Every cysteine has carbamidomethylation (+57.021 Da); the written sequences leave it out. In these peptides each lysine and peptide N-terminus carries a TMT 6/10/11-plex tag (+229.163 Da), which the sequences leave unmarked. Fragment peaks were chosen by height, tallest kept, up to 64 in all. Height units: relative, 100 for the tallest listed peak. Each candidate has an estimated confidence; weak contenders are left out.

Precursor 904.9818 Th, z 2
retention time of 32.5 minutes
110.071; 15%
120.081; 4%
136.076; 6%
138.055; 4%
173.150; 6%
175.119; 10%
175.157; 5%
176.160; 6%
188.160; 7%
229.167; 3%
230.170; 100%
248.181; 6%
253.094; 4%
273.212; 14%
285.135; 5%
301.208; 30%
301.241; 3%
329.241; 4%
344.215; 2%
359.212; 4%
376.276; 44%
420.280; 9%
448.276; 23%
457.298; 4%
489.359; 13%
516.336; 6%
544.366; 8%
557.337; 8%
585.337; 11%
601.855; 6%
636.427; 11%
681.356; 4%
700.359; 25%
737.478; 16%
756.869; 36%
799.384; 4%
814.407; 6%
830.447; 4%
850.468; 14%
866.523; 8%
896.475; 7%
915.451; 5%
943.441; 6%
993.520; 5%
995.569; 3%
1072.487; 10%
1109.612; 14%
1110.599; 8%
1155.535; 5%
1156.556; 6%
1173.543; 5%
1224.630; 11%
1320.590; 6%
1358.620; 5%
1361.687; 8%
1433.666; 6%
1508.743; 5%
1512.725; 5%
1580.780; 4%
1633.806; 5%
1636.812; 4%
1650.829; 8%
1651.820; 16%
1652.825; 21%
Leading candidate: AFHDNEETFLK
Chance of being right: 0.99
PTMs: only the fixed ones
Calculated mass: 1807.9510 Da
From protein: Albumin (ALB, P02768)
Protein's organism: Homo sapiens
Precursor neutral mass: 1807.949 Da
Termini: one end was not made by the enzyme
Stretches of unproven order: none
Peaks accounted for: H immonium at 110.071; F immonium at 120.081; tag ion at 230.170; internal HD at 253.094; a1+ at 273.212; internal FH at 285.135; b1+ at 301.208; y1+ at 376.276; a2+ at 420.280; b2+ at 448.276; y2+ at 489.359; a3+ at 557.337; b3+ at 585.337; y3+ at 636.427; y9++ at 681.356; b4+ at 700.359; y4+ at 737.478; b5+ at 814.407; y5+ at 866.523; precursor-NH3++ at 896.475; a6+ at 915.451; b6+ at 943.441; y6+ at 995.569; b7+ at 1072.487; y7+ at 1109.612; b8-H2O+ at 1155.535; b8+ at 1173.543; y8+ at 1224.630; b9+ at 1320.590; y9+ at 1361.687; b10+ at 1433.666; y10+ at 1508.743

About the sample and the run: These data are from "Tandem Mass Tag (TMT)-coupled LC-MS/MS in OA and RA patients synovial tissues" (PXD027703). Sample source (organism): Homo sapiens. Sample details: run type: fraction series; material: synovial tissue; mixed groups: rheumatoid arthritis pools and osteoarthritis pools; extract: high pH reversed-phase peptide fraction. Peptides were produced with trypsin as the protease. The fragmentation method was HCD, and the measurements were made on Q Exactive.